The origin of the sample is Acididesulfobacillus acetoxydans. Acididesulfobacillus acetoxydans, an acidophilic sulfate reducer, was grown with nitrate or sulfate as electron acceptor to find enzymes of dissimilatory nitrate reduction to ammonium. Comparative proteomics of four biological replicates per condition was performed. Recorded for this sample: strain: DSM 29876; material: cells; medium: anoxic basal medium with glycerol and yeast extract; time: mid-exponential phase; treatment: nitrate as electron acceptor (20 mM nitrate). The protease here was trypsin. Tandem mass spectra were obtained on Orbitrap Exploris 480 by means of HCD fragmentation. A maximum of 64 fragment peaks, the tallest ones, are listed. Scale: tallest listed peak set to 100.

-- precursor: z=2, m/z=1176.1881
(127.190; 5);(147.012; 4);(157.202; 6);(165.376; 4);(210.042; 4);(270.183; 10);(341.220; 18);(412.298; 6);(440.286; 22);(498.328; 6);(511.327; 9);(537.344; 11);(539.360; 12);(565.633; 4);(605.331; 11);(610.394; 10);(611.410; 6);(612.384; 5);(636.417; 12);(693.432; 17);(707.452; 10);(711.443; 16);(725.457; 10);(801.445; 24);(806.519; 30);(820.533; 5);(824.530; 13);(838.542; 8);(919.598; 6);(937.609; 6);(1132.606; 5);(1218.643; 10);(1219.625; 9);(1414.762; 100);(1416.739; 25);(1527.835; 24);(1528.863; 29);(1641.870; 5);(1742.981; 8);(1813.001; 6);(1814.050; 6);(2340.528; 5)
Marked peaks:
1414.762  y15+
806.519  b9-H2O+
801.445  y8+
1527.835  y16+
440.286  b5+
341.220  b4+
693.432  b8-H2O+
711.443  b8+
824.530  b9+
539.360  b6+
605.331  y6+
270.183  b3+
1218.643  y13+
610.394  b7+
937.609  b10+
1813.001  y19+
919.598  b10-H2O+
Suggested sequence: GLVAVVATLLPVSGATTPVSGQSVK (0.90)
Mods: none | Chemical formula: C105H183N27O33 | Theoretical neutral mass: 2350.3472 Da | Share of listed intensity explained: 62% | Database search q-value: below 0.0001 | Protein match: Carboxypeptidase, regulatory domain protein (DEACI_0243, A0A8S0XUP0) | Taxon: Acididesulfobacillus acetoxydans | Precursor neutral mass: 2350.362 Da | Residues whose order the peaks leave open: G1-V3, P11-V12, S13-T17, P18-V19, S20-K25